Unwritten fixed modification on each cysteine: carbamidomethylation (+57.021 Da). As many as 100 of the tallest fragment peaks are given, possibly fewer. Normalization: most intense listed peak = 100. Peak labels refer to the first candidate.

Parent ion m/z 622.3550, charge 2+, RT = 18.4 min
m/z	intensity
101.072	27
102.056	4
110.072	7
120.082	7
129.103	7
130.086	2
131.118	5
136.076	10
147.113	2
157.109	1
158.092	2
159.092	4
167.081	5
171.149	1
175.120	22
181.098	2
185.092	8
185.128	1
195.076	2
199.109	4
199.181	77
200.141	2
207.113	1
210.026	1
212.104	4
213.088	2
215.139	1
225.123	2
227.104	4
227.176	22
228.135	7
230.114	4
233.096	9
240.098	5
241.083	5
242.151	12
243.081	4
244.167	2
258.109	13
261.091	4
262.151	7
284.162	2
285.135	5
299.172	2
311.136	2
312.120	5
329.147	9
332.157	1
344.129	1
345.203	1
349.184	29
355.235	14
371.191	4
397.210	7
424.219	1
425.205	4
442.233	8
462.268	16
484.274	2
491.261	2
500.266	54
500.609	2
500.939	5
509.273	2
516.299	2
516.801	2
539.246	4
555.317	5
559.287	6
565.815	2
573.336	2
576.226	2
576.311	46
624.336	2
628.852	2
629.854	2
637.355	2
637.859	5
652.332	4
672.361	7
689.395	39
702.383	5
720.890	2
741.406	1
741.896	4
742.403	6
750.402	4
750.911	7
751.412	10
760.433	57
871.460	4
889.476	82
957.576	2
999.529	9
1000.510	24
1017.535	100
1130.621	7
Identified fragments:
175.12 y(1)
262.15 y(2)
349.18 y(3)
462.27 y(4)
576.31 y(5)
689.40 y(6)
345.20 y(6)²⁺
760.43 y(7)
889.48 y(8)
1017.54 y(9)
509.27 y(9)²⁺
1130.62 y(10)
565.82 y(10)²⁺
227.18 b(2)
355.24 b(3)
484.27 b(4)
555.32 b(5)
157.11 y(1)-H2O
158.09 y(1)-NH3
332.16 y(3)-NH3
559.29 y(5)-NH3
871.46 y(8)-H2O
999.53 y(9)-H2O
1000.51 y(9)-NH3
500.27 y(9)-H2O²⁺
199.18 a(2)
185.13 internal AL
200.14 internal LN-CO
228.14 internal LN
230.11 internal QE-CO
240.10 internal QE-H2O
242.15 internal IQ
258.11 internal QE
299.17 internal ALN
311.14 internal QEA-H2O
329.15 internal QEA
371.19 internal IQE
442.23 internal IQEA
101.07 immonium Q
102.06 immonium E
Candidates, best first:
- IIQEALNISSR (99%)
Molecular formula: C53H94N16O18; Intensity explained: 77%; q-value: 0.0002; Protein's organism: Plasmodium falciparum; Residues whose order the peaks leave open: none

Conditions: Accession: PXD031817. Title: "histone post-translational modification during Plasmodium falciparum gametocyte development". The material is from Plasmodium falciparum 3D7. Saponin-released gametocytes lysed in Triton buffer; histones acid-extracted (0.25 M HCl), TCA-precipitated, separated by SDS-PAGE, three gel slices digested with trypsin, chymotrypsin or elastase; NanoAcquity nanoLC coupled to Q Exactive Plus Orbitrap MS/MS. Recorded for this sample: strain: 3D7; material: gametocytes; extract: acid-extracted histones, in-gel digest. The peptides come from proteins digested with trypsin. Run on Q Exactive Plus.